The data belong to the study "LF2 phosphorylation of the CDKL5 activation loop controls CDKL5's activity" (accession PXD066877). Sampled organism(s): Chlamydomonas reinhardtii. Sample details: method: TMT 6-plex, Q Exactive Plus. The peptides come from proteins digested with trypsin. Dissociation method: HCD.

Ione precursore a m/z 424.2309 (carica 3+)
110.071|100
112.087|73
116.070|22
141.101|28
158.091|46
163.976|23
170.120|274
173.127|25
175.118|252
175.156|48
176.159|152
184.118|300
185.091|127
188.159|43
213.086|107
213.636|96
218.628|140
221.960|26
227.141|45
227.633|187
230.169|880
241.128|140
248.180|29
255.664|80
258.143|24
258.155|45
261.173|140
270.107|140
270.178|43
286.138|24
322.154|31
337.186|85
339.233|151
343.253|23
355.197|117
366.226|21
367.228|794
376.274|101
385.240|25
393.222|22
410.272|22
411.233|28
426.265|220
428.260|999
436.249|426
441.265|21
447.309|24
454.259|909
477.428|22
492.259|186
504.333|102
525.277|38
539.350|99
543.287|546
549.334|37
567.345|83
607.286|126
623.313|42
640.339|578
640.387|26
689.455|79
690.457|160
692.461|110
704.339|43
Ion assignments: 175.118: y(1) +R | 322.154: y(2) +M[Oxidation] | 492.259: y(4) +GI | 607.286: y(5) +D | 704.339: y(6) +P | 367.228: b(1) +[TMT6plex]-H | 184.118: b(1)++ | 454.259: b(2) +S | 227.633: b(2)++ | 567.345: b(3) +L | 158.091: y(1)-NH3 | 258.155: y(2)-CH4SO | 428.260: y(4)-CH4SO | 543.287: y(5)-CH4SO | 640.339: y(6)-CH4SO | 436.249: b(2)-H2O | 218.628: b(2)-H2O++ | 549.334: b(3)-H2O | 339.233: a(1) | 426.265: a(2) | 539.350: a(3) | 185.091: internal PD-CO | 213.086: internal PD | 270.107: internal PDG | 286.138: internal DGI | 110.071: immonium H | 112.087: immonium R-NH3 | 230.169: cleaved tag
Matches:
#1 [TMT6plex]-HSLPDGIM[Oxidation]R 99%
Modifications: a TMT 6/10/11-plex tag on the N-terminus and oxidation on M8; Elemental formula: C51[13C]4H92N15[15N]O16S; Calculated monoisotopic mass: 1269.6702 Da; Precursor mass error: +0.5 ppm; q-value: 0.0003; Source protein: Adenosylhomocysteinase (CHLRE_03g204250v5, A8IXE0); Organism: Chlamydomonas reinhardtii; Measured neutral mass: 1269.671 Da; Residues the ladder does not order: G6-I7